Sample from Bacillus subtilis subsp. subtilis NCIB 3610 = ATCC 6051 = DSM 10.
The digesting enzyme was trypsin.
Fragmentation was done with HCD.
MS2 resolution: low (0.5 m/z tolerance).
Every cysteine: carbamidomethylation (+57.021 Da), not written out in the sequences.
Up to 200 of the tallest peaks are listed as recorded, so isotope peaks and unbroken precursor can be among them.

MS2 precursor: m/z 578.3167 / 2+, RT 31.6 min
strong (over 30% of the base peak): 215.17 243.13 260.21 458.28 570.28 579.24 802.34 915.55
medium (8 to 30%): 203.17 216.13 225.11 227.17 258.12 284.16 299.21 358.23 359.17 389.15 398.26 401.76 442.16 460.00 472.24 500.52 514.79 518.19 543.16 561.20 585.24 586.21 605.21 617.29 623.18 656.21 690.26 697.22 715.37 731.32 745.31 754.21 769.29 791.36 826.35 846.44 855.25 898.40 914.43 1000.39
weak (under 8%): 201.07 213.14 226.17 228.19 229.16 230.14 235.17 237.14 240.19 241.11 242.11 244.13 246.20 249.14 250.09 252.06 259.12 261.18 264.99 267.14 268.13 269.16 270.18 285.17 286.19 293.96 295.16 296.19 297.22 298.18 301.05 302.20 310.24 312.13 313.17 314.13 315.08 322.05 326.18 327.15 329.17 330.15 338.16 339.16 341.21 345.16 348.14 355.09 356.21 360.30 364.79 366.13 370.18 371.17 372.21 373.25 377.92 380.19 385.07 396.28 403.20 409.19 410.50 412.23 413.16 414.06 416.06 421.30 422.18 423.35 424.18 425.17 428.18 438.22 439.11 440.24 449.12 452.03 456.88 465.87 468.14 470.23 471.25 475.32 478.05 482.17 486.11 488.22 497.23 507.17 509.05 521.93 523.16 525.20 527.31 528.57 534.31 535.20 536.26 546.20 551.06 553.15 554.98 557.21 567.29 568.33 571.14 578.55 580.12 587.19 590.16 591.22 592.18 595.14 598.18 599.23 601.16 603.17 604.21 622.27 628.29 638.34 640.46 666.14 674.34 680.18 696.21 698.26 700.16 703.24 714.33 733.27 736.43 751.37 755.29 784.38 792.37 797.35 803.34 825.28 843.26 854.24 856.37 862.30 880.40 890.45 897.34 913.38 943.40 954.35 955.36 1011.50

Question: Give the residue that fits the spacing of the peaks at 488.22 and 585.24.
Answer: Gap of 97.02 observed, consistent with residue mass 97.05 for proline (P).

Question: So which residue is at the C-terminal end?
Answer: That is lysine (K).

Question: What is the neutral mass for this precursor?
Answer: (m/z − 1.00728) × 2 = 1154.619 Da.

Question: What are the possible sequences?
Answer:
1. ELAQEPEVLK, probability 95%

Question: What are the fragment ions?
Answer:
- a(2), 215.17
- b(2)-18, 225.11
- b(2), 243.13
- y(2), 260.21
- b(4), 442.16
- y(4), 488.22
- precursor-17^2, 570.28
- y(5), 585.24
- b(7), 797.35